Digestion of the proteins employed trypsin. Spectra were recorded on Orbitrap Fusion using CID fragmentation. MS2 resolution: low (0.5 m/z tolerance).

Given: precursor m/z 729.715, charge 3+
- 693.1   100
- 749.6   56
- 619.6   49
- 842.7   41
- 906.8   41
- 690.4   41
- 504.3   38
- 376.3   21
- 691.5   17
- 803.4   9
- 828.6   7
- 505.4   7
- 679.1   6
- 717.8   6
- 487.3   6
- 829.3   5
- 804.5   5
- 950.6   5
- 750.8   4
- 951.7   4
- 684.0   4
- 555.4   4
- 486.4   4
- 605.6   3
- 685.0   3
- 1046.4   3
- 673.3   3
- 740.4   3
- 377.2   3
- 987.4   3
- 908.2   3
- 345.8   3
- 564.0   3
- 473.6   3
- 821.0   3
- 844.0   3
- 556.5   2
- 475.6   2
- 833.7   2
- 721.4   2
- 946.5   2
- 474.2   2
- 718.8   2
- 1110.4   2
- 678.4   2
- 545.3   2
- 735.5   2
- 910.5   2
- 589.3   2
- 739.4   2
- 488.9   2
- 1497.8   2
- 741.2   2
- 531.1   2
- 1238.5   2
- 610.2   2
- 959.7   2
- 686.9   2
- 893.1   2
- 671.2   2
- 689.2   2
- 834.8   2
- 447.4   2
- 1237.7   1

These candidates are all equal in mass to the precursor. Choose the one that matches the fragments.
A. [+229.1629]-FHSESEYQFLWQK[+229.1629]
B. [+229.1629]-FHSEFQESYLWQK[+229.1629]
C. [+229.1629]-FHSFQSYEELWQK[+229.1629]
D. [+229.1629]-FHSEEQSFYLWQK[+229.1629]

A fits best. Tally of matched b and y ions: 17 for A, 11 for B, 13 for C and 12 for D.

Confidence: high
Ions assigned: y1 at 376.3 | y2 at 504.3 | y3 at 690.4 | y3++ at 345.8 | y4 at 803.4 | y5 at 950.6 | b6 at 946.5 | b7++ at 555.4 | b8++ at 619.6 | b9++ at 693.1 | b10 at 1497.8 | b10++ at 749.6 | b11++ at 842.7 | b12++ at 906.8 | y2-NH3 at 487.3 | y3-NH3 at 673.3 | y11-H2O++ at 828.6 | b9-H2O++ at 684.0 | b10-H2O++ at 740.4 | y2 M+1 at 505.4 | y3 M+1 at 691.5 | y4 M+1 at 804.5